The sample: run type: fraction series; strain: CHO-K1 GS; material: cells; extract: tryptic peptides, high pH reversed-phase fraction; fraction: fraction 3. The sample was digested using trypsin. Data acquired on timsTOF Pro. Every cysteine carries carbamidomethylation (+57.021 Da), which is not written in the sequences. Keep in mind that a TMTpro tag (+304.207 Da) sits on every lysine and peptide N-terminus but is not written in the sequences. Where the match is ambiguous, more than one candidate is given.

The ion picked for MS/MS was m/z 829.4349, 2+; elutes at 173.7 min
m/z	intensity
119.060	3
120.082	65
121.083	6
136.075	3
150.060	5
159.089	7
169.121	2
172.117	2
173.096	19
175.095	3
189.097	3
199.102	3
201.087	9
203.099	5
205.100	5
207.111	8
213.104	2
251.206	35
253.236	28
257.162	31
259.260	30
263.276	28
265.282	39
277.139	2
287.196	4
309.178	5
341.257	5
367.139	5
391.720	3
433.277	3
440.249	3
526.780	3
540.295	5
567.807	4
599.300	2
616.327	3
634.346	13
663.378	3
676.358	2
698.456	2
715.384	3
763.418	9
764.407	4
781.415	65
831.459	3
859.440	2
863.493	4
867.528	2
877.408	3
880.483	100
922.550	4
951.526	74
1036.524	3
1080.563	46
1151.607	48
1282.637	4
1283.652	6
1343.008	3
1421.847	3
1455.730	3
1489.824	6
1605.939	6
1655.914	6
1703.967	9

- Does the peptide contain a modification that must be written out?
  Nope.

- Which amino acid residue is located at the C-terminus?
  The residue is methionine (M).

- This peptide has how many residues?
  The peptide is 12 residues long.

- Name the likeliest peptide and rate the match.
  QNSFVAEAMLLM
Conf.: 99%

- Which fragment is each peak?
  imm. F	120.082
y1	150.060
internal-AE	201.087
b1	433.277
b3-H2O	616.327
b3	634.346
b4-H2O	763.418
b4	781.415
y8-H2O	859.440
b5	880.483
b6	951.526
b7	1080.563
b8	1151.607
b9	1282.637

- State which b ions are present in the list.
  b1, b3, b4, b5, b6, b7, b8 and b9.

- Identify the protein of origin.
  Coatomer subunit beta (Copb1, A0A8C2MCC1), residues 578 to 589 (shared; other genes: 1).